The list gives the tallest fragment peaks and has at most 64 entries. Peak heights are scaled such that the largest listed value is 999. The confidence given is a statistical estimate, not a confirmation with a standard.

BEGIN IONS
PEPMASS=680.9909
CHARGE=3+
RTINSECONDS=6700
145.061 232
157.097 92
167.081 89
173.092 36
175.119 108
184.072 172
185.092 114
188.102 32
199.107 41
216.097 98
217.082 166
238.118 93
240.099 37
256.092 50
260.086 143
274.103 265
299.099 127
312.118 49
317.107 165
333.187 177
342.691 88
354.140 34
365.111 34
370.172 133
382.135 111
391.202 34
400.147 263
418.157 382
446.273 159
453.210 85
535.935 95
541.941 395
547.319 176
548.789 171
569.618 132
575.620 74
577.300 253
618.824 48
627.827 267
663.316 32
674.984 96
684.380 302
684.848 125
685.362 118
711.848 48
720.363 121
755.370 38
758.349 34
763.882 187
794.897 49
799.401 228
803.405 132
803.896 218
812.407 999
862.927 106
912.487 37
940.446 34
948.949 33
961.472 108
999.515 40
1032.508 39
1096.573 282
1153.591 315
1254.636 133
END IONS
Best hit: GSGDTPSANTGPSIDHTLGTR 0.99
Calculated mass: 2039.9508 Da
Precursor mass error: +0.0 ppm
Matched intensity: 84%
Cleavages seen: 17 of 20
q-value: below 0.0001
Stretches of unproven order: G1-S2, G3-D4, G19-T20
Annotated peaks:
175.119 y_1 +R
333.187 y_3 +GT
446.273 y_4 +L
547.319 y_5 +T
684.380 y_6 +H
342.691 y_6++
799.401 y_7 +D
912.487 y_8 +I
999.515 y_9 +S
1096.573 y_10 +P
548.789 y_10++
1153.591 y_11 +G
577.300 y_11++
1254.636 y_12 +T
627.827 y_12++
684.848 y_13++ +N
720.363 y_14++ +A
763.882 y_15++ +S
812.407 y_16++ +P
862.927 y_17++ +T
948.949 y_19++ +GD
145.061 b_2 +GS
317.107 b_4 +GD
418.157 b_5 +T
391.202 y_7-H2O++
618.824 y_12-H2O++
711.848 y_14-NH3++
755.370 y_15-NH3++
803.405 y_16-H2O++
803.896 y_16-NH3++
940.446 y_19-NH3++
184.072 b_3-H2O
299.099 b_4-H2O
400.147 b_5-H2O
674.984 p-H2O+++
157.097 int. PS-CO
167.081 int. PS-H2O
185.092 int. PS
188.102 int. NT-CO
199.107 int. TP
216.097 int. NT
217.082 int. DT
256.092 int. GDT-H2O
260.086 int. SGD
274.103 int. GDT
354.140 int. DHT
370.172 int. PSAN
453.210 int. SIDH

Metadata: Sampled organism(s): Trichoplax sp. H2. Recorded for this sample: material: whole animals. Enzymatic digestion was performed using trypsin. Setup: Q Exactive, HCD.